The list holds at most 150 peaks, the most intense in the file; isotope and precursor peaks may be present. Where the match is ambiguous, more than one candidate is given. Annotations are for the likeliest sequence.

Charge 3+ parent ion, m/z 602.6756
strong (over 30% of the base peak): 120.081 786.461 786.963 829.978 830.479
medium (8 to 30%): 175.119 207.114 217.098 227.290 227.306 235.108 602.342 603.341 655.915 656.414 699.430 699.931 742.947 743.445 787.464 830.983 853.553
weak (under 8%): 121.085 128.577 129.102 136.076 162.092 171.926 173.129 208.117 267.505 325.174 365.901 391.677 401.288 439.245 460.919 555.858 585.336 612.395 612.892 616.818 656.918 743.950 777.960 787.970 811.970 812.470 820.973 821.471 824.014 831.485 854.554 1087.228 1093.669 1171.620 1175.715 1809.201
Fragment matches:
175.12	y1
401.29	y3
853.55	y7
555.86	y9(2+)
612.40	y10(2+)
655.92	y11(2+)
699.43	y12(2+)
742.95	y13(2+)
786.46	y14(2+)
829.98	y15(2+)
235.11	b2
1093.67	y9-17
820.97	y15-18(2+)
217.10	b2-18
207.11	a2
120.08	immonium F
121.09	immonium F iso1
208.12	a2 iso1
612.89	y10(2+) iso1
656.41	y11(2+) iso1
656.92	y11(2+) iso2
699.93	y12(2+) iso1
743.45	y13(2+) iso1
743.95	y13(2+) iso2
786.96	y14(2+) iso1
787.46	y14(2+) iso2
787.97	y14(2+) iso3
821.47	y15-18(2+) iso1
830.48	y15(2+) iso1
830.98	y15(2+) iso2
831.49	y15(2+) iso3
854.55	y7 iso1
Peptide call: FSSSSSITRPLIEILR
How sure: very strong, 99%
PTMs: none | Formula: C80H136N22O25 | Calculated mass: 1805.0047 Da | Share of listed intensity explained: 81% | Cleavages seen: 10 of 15 | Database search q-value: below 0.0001 | Measured neutral mass: 1805.005 Da | Residues whose order the peaks leave open: T8-R9, P10-E13

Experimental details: Biological source: Arabidopsis thaliana. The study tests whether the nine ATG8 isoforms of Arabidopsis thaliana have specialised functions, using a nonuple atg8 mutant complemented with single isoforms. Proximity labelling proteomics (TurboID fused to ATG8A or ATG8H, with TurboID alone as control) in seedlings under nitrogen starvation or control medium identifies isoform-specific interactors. Sample conditions: strain: Col-0; material: seedlings, 7-day-old; extract: streptavidin pull-down of biotinylated proteins, on-bead trypsin digest. Cleaved with trypsin. Instrument = Orbitrap Exploris 480; fragmentation = HCD.